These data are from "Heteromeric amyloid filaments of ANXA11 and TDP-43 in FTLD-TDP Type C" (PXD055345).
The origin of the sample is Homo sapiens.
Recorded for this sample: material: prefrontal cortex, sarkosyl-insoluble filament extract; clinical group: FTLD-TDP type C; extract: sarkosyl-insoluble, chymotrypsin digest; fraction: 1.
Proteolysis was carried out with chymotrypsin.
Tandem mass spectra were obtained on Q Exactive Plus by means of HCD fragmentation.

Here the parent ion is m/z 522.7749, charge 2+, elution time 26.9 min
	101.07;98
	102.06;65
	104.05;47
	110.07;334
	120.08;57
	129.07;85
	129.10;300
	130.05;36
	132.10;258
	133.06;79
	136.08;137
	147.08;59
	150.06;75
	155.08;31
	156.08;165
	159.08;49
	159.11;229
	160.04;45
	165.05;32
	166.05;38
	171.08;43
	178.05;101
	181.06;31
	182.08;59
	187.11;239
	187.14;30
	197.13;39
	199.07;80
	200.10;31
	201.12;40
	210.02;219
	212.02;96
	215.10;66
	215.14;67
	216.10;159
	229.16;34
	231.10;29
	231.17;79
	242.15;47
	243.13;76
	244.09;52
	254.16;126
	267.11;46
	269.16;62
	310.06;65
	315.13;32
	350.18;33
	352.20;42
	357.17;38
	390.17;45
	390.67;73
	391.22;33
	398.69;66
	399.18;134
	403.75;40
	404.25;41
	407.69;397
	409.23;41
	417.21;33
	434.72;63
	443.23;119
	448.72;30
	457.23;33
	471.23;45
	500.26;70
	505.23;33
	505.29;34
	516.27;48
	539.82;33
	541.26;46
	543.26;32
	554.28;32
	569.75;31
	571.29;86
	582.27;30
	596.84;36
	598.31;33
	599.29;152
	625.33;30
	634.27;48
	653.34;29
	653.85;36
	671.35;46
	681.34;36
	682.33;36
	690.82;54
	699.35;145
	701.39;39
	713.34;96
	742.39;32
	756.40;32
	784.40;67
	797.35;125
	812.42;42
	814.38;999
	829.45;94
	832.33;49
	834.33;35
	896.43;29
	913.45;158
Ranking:
1. TNQRAQDVL, near certain, 99%
PTMs: none
Calculated mass: 1043.5360 Da
Bonds covered: 7 of 8
Protein's organism: Homo sapiens
Stretches of unproven order: T1-N2
Fragment annotation: imm(Q) at 101.07; y1 at 132.10; b2-NH3 at 199.07; b2 at 216.10; y2 at 231.17; internal AQD at 315.13; b6²⁺ at 350.18; b7-H2O²⁺ at 398.69; b7-NH3²⁺ at 399.18; b7²⁺ at 407.69; b8²⁺ at 457.23; b4 at 500.26; b5 at 571.29; a6 at 671.35; b6-H2O at 681.34; b6-NH3 at 682.33; b6 at 699.35; y6 at 701.39; b7-NH3 at 797.35; y7-NH3 at 812.42; b7 at 814.38; y7 at 829.45; b8 at 913.45